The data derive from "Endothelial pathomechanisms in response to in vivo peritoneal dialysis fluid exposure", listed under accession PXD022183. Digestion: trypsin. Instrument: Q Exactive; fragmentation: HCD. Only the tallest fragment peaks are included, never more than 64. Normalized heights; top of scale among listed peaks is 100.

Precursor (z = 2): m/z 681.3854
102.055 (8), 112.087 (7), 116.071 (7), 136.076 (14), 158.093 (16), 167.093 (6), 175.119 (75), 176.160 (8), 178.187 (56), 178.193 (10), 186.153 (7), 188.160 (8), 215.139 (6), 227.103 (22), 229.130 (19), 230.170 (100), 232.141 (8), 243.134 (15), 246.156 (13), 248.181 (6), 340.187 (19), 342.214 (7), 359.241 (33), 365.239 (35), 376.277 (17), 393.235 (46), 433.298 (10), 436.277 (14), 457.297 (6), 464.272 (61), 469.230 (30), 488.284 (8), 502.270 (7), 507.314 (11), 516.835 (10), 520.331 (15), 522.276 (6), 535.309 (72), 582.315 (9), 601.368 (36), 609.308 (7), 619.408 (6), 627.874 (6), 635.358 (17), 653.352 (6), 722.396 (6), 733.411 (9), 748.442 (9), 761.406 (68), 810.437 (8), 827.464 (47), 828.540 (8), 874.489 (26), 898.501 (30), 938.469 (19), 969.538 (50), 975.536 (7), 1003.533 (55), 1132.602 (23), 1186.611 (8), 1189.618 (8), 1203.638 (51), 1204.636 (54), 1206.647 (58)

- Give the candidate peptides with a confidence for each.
  #1 [TMT6plex]-YAAPELEIAR (confidence 0.99)

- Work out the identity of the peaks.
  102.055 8 imm(E)
112.087 7 imm(R-NH3)
116.071 7 unknown
136.076 14 imm(Y)
158.093 16 y(1)-NH3
167.093 6 unknown
175.119 75 y(1)
176.160 8 unknown
178.187 56 unknown
178.193 10 unknown
186.153 7 unknown
188.160 8 unknown
215.139 6 internal EL-CO
227.103 22 internal PE
229.130 19 y(2)-NH3
230.170 100 whole tag
232.141 8 unknown
243.134 15 internal EL
246.156 13 y(2)
248.181 6 unknown
340.187 19 internal PEL
342.214 7 y(3)-NH3
359.241 33 y(3)
365.239 35 a(1)
376.277 17 unknown
393.235 46 b(1)
433.298 10 unknown
436.277 14 a(2)
457.297 6 unknown
464.272 61 b(2)
469.230 30 internal PELE
488.284 8 y(4)
502.270 7 unknown
507.314 11 a(3)
516.835 10 unknown
520.331 15 unknown
522.276 6 unknown
535.309 72 b(3)
582.315 9 internal PELEI
601.368 36 y(5)
609.308 7 unknown
619.408 6 unknown
627.874 6 unknown
635.358 17 unknown
653.352 6 internal PELEIA
722.396 6 unknown
733.411 9 a(5)
748.442 9 unknown
761.406 68 b(5)
810.437 8 y(7)-NH3
827.464 47 y(7)
828.540 8 unknown
874.489 26 b(6)
898.501 30 y(8)
938.469 19 unknown
969.538 50 y(9)
975.536 7 a(7)
1003.533 55 b(7)
1132.602 23 unknown
1186.611 8 unknown
1189.618 8 unknown
1203.638 51 unknown
1204.636 54 unknown
1206.647 58 unknown